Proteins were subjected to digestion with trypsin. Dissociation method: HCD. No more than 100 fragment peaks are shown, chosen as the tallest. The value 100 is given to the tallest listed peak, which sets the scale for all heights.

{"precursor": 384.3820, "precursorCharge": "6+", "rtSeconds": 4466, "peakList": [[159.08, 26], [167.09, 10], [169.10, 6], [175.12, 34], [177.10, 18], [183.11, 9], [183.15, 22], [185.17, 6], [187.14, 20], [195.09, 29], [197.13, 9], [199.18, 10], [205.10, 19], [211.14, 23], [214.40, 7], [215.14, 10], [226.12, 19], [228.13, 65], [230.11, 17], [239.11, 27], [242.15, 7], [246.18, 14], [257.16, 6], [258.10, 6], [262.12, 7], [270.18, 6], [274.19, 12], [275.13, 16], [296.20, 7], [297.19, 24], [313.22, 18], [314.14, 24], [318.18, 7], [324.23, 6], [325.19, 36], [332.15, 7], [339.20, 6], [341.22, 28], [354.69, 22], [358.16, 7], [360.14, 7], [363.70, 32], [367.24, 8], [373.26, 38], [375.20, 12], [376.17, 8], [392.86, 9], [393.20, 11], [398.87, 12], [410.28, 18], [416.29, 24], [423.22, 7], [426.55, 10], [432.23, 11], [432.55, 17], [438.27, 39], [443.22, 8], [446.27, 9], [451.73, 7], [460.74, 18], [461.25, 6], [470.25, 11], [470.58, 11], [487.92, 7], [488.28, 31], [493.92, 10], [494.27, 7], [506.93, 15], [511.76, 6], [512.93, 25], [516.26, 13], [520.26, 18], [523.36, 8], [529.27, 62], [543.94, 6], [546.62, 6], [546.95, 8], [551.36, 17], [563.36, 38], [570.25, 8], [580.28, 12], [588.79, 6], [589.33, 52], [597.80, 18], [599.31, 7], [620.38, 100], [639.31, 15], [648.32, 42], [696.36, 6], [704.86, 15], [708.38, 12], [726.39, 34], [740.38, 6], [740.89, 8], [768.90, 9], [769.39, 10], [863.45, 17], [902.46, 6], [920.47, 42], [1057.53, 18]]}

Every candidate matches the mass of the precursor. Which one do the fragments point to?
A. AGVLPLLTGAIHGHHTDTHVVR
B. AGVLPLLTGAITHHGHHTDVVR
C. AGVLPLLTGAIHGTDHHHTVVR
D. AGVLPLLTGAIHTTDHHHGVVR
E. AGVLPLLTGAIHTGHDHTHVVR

B, AGVLPLLTGAITHHGHHTDVVR.

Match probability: 0.99
Peak labels: 159.08 -> int TG; 167.09 -> int HG-CO; 175.12 -> y1; 183.15 -> int LP-CO; 187.14 -> int LT-CO; 195.09 -> int HG; 197.13 -> int LT-H2O; 211.14 -> int LP; 215.14 -> int LT; 228.13 -> b3; 230.11 -> int TGA; 239.11 -> int TH; 242.15 -> int GAI; 257.16 -> y2-NH3; 270.18 -> int GVL; 274.19 -> y2; 275.13 -> int HH; 313.22 -> a4; 324.23 -> int LPL; 332.15 -> int HHG; 341.22 -> b4; 354.69 -> y6-H2O^2+; 358.16 -> int THH-H2O; 363.70 -> y6^2+; 367.24 -> int GVLP; 373.26 -> y3; 376.17 -> int THH; 398.87 -> y10^3+; 410.28 -> a5; 423.22 -> y7-H2O^2+; 432.23 -> y7^2+; 432.55 -> y11^3+; 438.27 -> b5; 451.73 -> y8-H2O^2+; 460.74 -> y8^2+; 470.25 -> y12^3+; 470.58 -> y12^3+ 13C; 488.28 -> y4; 493.92 -> y13^3+; 512.93 -> y14^3+; 520.26 -> y9-H2O^2+; 523.36 -> a6; 529.27 -> y9^2+; 546.62 -> y15^3+; 551.36 -> b6; 588.79 -> y10-H2O^2+; 589.33 -> y5; 597.80 -> y10^2+; 639.31 -> y11-H2O^2+; 648.32 -> y11^2+; 704.86 -> y12^2+; 708.38 -> y6-H2O; 726.39 -> y6; 740.38 -> y13^2+; 740.89 -> y13^2+ 13C; 768.90 -> y14^2+; 769.39 -> y14^2+ 13C; 863.45 -> y7; 902.46 -> y8-H2O; 920.47 -> y8; 1057.53 -> y9